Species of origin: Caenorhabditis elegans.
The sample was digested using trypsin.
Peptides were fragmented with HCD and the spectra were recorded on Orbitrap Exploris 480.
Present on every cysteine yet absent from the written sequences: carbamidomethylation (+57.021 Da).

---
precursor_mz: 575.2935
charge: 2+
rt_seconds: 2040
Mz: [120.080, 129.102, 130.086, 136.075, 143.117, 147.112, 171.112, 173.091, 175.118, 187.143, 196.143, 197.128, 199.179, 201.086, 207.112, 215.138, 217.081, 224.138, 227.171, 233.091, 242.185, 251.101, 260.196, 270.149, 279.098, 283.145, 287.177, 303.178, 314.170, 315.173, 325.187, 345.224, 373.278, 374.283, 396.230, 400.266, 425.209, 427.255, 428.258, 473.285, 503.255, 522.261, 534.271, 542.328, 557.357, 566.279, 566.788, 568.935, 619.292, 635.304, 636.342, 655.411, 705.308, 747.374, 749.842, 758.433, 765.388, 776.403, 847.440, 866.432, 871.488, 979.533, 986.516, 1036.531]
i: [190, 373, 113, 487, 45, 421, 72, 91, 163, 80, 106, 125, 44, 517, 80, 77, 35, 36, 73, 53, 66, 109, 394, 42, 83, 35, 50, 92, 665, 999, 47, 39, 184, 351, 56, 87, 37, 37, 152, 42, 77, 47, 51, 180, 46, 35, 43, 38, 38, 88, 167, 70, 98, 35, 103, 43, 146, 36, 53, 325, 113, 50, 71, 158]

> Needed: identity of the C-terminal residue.
Lysine, symbol K.

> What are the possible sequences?
YDTDLPNIAK
Est. probability: 0.95
Lower-ranked matches: -

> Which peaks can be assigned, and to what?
{"y1-H2O+": 129.102, "y1-NH3+": 130.086, "imm(Y)": 136.075, "y1+": 147.112, "a2+": 251.101, "b2+": 279.098, "int. LPN": 325.187, "y5+": 542.328, "y6+": 655.411, "b6+": 705.308, "y8+": 871.488, "y9+": 986.516}

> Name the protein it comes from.
Autophagy-related protein 11 C-terminal domain-containing protein (epg-7, Q22342), residues 493 to 502.

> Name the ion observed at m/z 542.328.
mz=542.328; ion=y5+; description=the last 5 residues (PNIAK), charge 1+

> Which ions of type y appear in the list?
y1, y5, y6, y8 and y9.